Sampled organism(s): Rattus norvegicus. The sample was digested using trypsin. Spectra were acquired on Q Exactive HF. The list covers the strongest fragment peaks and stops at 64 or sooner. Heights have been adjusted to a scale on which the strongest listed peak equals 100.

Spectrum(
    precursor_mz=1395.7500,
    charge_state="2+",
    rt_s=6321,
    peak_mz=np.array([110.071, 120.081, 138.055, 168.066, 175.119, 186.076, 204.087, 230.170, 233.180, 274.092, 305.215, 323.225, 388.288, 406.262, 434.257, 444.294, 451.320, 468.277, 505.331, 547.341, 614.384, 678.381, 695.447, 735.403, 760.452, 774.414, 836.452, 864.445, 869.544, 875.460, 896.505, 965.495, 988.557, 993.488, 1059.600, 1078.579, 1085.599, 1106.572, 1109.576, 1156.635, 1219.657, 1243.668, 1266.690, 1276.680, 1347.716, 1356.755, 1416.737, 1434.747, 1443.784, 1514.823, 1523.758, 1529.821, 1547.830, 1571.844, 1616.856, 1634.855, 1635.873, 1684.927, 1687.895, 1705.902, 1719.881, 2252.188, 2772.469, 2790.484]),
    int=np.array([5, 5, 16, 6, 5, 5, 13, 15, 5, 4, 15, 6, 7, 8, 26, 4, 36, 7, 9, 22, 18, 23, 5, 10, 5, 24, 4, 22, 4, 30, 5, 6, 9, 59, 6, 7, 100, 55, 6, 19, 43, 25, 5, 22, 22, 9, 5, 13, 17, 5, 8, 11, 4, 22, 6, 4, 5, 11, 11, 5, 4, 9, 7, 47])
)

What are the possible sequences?
[TMTpro]-ELMGEEILGASLSAPLTC[Carbamidomethyl]YK[TMTpro] [almost certain]

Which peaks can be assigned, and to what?
1085.599 y6 | 993.488 b6 | 1106.572 b7 | 2790.484 precursor | 1219.657 b8 | 451.320 y1 | 875.460 y4 | 434.257 b1 | 1243.668 y8 | 774.414 y3 | 678.381 b3 | 1347.716 b10 | 1276.680 b9 | 547.341 b2 | 864.445 b5 | 1571.844 y12 | 1156.635 y7 | 614.384 y2 | 1443.784 y10 | 305.215 intact tag | 1434.747 b11 | 1687.895 b14-18 | 1529.821 b12-18 | 1684.927 y13 | 735.403 b4 | 1356.755 y9 | 406.262 a1 | 1078.579 a7 | 965.495 a6 | 1616.856 b13-18 | 1514.823 y11 | 1705.902 b14 | 1416.737 b11-18 | 1547.830 b12 | 836.452 a5 | 1634.855 b13

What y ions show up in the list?
y1, y2, y3, y4, y6, y7, y8, y9, y10, y11, y12 and y13.

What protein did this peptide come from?
Leucine--tRNA ligase, cytoplasmic (Lars1, Q5PPJ6), residues 353 to 372; the same sequence is also encoded elsewhere (other genes: 1).

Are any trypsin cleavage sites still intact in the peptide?
None were missed.